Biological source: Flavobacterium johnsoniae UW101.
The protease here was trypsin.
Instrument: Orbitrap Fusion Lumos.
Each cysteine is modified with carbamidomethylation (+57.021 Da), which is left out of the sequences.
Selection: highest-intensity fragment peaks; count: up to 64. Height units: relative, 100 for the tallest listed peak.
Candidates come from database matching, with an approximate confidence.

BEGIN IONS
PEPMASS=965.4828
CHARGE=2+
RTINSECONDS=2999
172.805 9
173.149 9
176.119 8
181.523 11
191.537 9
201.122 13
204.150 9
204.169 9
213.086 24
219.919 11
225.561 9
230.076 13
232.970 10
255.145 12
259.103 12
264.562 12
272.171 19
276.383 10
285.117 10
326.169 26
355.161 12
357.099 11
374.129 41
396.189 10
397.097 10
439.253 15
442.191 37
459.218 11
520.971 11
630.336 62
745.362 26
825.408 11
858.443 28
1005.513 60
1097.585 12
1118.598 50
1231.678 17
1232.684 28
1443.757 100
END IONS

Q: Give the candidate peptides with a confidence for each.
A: SGNDLPDILFLDLNMPR
Estimated confidence: 0.99

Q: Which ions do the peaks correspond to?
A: {"PD internal": 213.086, "ND internal": 230.076, "y2-NH3": 255.145, "b3": 259.103, "y2": 272.171, "DLP internal": 326.169, "b4-NH3": 357.099, "b4": 374.129, "LPDI internal": 439.253, "y5": 630.336, "y6": 745.362, "y7": 858.443, "y8": 1005.513, "y9": 1118.598, "y10": 1231.678, "y12": 1443.757}

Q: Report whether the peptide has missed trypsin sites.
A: Missed cleavages: none.

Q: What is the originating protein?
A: Response regulator receiver protein (Fjoh_4841, A5FAD7), residues 51 to 67.